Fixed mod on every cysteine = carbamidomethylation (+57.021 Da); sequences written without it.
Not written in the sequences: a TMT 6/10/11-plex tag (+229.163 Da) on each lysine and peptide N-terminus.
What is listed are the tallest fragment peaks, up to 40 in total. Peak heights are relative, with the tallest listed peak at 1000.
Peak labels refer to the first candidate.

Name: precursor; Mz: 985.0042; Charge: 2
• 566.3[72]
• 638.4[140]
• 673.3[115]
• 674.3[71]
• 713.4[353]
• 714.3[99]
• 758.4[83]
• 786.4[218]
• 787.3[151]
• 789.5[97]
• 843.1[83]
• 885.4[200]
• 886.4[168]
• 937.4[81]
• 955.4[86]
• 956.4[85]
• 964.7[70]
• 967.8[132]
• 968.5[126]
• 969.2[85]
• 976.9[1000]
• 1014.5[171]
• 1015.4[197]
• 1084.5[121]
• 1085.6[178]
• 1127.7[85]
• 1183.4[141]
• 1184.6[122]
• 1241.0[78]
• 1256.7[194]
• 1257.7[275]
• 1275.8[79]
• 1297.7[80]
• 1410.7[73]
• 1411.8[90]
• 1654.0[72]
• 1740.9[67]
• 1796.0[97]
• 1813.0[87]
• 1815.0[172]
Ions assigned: [(566.3, "y4"), (673.3, "b4"), (713.4, "y5"), (714.3, "y5 isotope"), (758.4, "a5"), (786.4, "b5"), (885.4, "b6"), (937.4, "y7-H2O"), (955.4, "y7"), (976.9, "prec-NH3++"), (1014.5, "b7"), (1084.5, "y8"), (1127.7, "b8"), (1183.4, "y9"), (1184.6, "y9 isotope"), (1256.7, "b9"), (1410.7, "y11")]
Leading candidate: SNQNLVELEFYNNR
Probability correct: 99%
Elemental formula: C83[13C]4H134N23[15N]O28
Monoisotopic mass: 1967.9904 Da
Mass error: +1.8 ppm
From protein: Uncharacterized protein (PAPYR_5058, A0ABQ8UKQ4)
Protein's organism: Paratrimastix pyriformis

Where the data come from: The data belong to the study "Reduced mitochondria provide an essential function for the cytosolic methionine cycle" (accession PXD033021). Source species: Paratrimastix pyriformis. The sample: material: cells; tmt channels: differential centrifugation subcellular fractions (LOPIT). Digest: trypsin. Instrument = Orbitrap Fusion; fragmentation = CID. The fragment scans are low resolution (about ±0.5 m/z).